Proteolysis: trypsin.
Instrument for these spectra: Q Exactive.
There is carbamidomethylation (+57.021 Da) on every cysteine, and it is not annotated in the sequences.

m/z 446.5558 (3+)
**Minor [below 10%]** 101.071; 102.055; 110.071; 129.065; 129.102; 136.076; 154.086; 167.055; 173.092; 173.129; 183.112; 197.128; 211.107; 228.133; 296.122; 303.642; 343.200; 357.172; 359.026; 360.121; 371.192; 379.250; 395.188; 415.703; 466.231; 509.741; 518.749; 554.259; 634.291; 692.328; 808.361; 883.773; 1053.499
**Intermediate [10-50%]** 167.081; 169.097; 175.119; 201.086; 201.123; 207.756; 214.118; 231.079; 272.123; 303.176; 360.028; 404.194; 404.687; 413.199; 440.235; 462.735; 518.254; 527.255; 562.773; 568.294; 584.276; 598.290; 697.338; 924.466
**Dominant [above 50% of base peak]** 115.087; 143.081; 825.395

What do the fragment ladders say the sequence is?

Neutral precursor mass: 1336.646 Da, from m/z 446.5558 at charge 3+.

The y-ion series, read from the C-terminus, with a start of 19.018 (water plus a proton):
y1 175.119: +156.101 = R
y2 303.176: +128.057 = Q
y3 440.235: +137.059 = H
y4 568.294: +128.059 = Q
y5 697.338: +129.044 = E
y6 825.395: +128.057 = Q
y7 924.466: +99.071 = V
y8 1053.499: +129.033 = E
MH+ exceeds the last y ion by 284.15, corresponding to a gap, perhaps Q + R

b ions read from the N-terminal end; the starting point is a proton (1.007):
b2 143.081: +142.074 = maybe A + A
b3 214.118: +71.037 = A

The complement of y 1053.499 lies 71.04 from b 214.118: A

Sequence with mass gaps: [142.074 Da]AAEVQEQHQR.

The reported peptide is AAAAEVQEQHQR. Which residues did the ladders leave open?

- AA: calculated 142.074, observed 142.074
Total: 1336.648 Da calculated, 1336.646 Da from the precursor.

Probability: 0.99
Fragment assignments:
imm Q: 101.071
imm E: 102.055
imm H: 110.071
a2: 115.087
b2: 143.081
int(AE-28): 173.092
y1: 175.119
int(AE): 201.086
b3: 214.118
int(VQ): 228.133
int(AAE): 272.123
y2: 303.176
int(AAEV): 371.192
y6-18^2: 404.194
y6-17^2: 404.687
y6^2: 413.199
y3: 440.235
y7^2: 462.735
y8-17^2: 518.749
y8^2: 527.255
y9-17^2: 554.259
y9^2: 562.773
y4: 568.294
y10^2: 598.290
y5: 697.338
y6-17: 808.361
y6: 825.395
y7: 924.466
y8: 1053.499